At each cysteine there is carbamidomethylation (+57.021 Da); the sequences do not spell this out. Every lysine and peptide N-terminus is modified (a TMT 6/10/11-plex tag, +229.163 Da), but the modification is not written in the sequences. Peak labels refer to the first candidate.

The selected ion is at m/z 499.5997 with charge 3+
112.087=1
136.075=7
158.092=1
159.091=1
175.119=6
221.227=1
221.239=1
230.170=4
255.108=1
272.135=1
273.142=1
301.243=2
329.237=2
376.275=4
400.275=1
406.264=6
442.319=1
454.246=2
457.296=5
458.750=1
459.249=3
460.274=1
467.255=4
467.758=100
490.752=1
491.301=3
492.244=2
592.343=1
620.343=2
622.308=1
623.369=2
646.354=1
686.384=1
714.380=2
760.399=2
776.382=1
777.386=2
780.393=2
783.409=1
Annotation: 376.275: y1, 491.301: y2, 620.343: y3, 783.409: y4, 400.275: b2, 457.296: b3, 714.380: b5, 686.384: a5, 136.075: Imm-Y, 230.170: cleaved tag
First choice: GIGPCYEDK, 90%
Mods: only the fixed ones; Elemental formula: C60[13C]8H107N13[15N]2O20S; Bonds covered: 6 of 8; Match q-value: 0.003; Residues whose order the peaks leave open: G1-I2, P4-C5

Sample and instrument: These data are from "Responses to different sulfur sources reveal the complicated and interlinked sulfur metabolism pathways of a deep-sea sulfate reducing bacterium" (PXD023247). organism=Oceanidesulfovibrio marinus. Sample conditions: run type: fraction series; strain: CS1; material: cells. Digestion enzyme: trypsin. MS2 spectra: HCD, acquired on Q Exactive Plus.